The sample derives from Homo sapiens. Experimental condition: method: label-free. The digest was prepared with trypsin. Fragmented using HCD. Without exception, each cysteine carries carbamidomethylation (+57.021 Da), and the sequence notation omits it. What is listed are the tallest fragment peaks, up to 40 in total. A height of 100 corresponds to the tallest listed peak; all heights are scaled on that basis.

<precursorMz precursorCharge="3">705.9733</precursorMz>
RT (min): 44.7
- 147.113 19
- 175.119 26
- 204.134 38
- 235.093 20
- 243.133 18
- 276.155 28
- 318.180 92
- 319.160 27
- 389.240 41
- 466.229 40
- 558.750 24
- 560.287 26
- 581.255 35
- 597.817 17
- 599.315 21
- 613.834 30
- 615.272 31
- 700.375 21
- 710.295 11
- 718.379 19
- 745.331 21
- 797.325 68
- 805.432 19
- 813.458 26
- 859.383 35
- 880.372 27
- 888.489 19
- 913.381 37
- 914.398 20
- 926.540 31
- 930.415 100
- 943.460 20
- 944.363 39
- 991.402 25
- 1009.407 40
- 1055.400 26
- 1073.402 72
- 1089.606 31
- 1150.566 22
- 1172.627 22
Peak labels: 147.113 -> y1 +K, 204.134 -> y2 +G, 319.160 -> y3 +D, 466.229 -> y4 +F, 581.255 -> y5 +D, 710.295 -> y6 +E, 797.325 -> y7 +S, 944.363 -> y8 +M(ox), 1073.402 -> y9 +E, 745.331 -> b7, 859.383 -> b8 +N, 930.415 -> b9 +A, 1009.407 -> y9-CH4SO, 1055.400 -> y9-H2O, 913.381 -> b9-NH3, 243.133 -> int(IE)
Hits:
- SDIKGEDNAIEM(ox)SEDFDGK (0.99)
Modified residues: oxidation on M12 | Precursor error: +1.4 ppm | Protein match: Midasin (MDN1, Q9NU22) | Location: 4718-4736 | Species: Homo sapiens | Measured neutral mass: 2114.898 Da | Order not fixed by the main ion series: S1-D7